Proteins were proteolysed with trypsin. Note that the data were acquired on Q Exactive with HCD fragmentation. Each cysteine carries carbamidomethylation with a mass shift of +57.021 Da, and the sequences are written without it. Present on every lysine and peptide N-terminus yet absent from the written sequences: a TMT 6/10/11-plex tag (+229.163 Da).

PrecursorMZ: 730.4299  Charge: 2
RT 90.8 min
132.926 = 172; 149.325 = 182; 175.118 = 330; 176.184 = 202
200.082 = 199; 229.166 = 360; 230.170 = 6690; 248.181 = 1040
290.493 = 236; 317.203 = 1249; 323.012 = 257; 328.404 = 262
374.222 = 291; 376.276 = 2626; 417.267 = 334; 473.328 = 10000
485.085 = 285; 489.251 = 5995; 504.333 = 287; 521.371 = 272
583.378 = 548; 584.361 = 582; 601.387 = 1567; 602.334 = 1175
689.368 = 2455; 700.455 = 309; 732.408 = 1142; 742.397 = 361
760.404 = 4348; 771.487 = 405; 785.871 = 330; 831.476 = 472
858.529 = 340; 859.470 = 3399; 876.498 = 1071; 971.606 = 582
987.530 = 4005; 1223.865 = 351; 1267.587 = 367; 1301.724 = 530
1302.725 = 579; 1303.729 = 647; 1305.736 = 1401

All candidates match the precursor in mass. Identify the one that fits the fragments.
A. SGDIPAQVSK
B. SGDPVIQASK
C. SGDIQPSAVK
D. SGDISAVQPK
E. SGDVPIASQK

The answer is D.

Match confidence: 99%
Fragment matches:
230.170 → intact tag
317.203 → b1
374.222 → b2
376.276 → y1
473.328 → y2
489.251 → b3
583.378 → y3-H2O
584.361 → y3-NH3
601.387 → y3
602.334 → b4
689.368 → b5
700.455 → y4
732.408 → a6
742.397 → b6-H2O
760.404 → b6
771.487 → y5
831.476 → a7
858.529 → y6
859.470 → b7
971.606 → y7
987.530 → b8